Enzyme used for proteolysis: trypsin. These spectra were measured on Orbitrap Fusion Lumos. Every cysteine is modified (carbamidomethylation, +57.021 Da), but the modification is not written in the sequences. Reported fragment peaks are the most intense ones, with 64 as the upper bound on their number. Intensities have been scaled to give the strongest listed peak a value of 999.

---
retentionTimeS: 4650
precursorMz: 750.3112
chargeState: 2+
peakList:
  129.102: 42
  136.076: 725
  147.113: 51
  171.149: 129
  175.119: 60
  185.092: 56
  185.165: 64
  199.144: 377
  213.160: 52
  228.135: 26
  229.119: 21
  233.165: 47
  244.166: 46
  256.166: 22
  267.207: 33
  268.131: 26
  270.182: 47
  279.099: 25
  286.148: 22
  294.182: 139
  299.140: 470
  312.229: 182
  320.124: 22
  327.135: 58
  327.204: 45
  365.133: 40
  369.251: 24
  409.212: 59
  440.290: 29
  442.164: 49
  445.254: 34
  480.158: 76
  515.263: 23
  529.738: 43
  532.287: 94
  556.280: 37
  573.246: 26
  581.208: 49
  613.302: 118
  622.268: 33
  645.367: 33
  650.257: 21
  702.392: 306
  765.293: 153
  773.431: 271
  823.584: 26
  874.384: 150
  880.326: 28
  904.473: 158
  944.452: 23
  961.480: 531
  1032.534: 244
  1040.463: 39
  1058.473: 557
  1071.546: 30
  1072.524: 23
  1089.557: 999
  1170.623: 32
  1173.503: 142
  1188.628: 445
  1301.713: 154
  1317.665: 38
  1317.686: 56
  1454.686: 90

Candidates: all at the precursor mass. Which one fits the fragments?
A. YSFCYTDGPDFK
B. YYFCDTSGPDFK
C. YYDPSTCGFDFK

Chosen: C (YYDPSTCGFDFK).

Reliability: firm
Fragment ions: y1 = 147.113, y2 = 294.182, y3 = 409.212, y4 = 556.280, y5 = 613.302, y7 = 874.384, y9 = 1058.473, y9(2+) = 529.738, y10 = 1173.503, b2 = 327.135, b3 = 442.164, y1-18 = 129.102, y9-18 = 1040.463, a2 = 299.140, int(GFD) = 320.124, int(CGF) = 365.133, int(CGFD) = 480.158, imm. Y = 136.076